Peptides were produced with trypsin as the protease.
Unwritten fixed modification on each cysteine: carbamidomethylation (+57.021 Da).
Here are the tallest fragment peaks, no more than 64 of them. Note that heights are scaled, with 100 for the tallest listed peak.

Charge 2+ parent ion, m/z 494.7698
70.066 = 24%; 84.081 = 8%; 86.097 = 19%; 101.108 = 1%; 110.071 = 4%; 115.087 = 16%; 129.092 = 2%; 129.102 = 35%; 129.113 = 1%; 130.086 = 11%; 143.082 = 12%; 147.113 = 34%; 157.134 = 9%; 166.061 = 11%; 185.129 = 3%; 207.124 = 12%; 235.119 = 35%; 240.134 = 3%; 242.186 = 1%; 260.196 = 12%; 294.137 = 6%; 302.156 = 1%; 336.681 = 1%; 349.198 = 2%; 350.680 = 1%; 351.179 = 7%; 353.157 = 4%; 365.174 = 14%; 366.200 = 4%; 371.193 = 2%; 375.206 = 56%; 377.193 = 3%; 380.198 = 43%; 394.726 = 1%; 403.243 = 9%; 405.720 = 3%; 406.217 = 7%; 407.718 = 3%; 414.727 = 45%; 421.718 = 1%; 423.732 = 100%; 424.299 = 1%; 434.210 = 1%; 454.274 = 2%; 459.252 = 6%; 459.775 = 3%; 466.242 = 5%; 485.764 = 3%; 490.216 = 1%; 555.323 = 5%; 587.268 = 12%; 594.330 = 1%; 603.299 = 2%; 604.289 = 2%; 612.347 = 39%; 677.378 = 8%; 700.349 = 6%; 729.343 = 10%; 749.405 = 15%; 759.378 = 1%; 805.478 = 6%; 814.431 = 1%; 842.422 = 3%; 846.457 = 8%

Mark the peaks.
423.732 is y8^2+, 375.206 is y7^2+, 414.727 is y8-18^2+, 612.347 is y6, 129.102 is y1-18, 235.119 is internal PH, 147.113 is y1, 70.066 is imm P, 86.097 is imm L/I, 115.087 is a2, 749.405 is y7, 365.174 is b8^2+, 587.268 is internal PHGTGH, 143.082 is b2, 260.196 is y2, 207.124 is internal PH-28, 130.086 is y1-17, 729.343 is b8, 84.081 is imm K-17, 846.457 is y8, 406.217 is a5, 459.252 is y9^2+, 555.323 is y5, 353.157 is internal HGTG, 110.071 is imm H, 366.200 is y7-18^2+, 377.193 is b4, 240.134 is b3, 485.764 is prec-18^2+, 842.422 is b9, 454.274 is y4, 349.198 is a4, 242.186 is y2-18, 814.431 is a9, 421.718 is b9^2+, 434.210 is b5, 594.330 is y6-18, 101.108 is imm K

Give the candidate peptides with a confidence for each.
AAPHGTGHIK
Certainty: 99%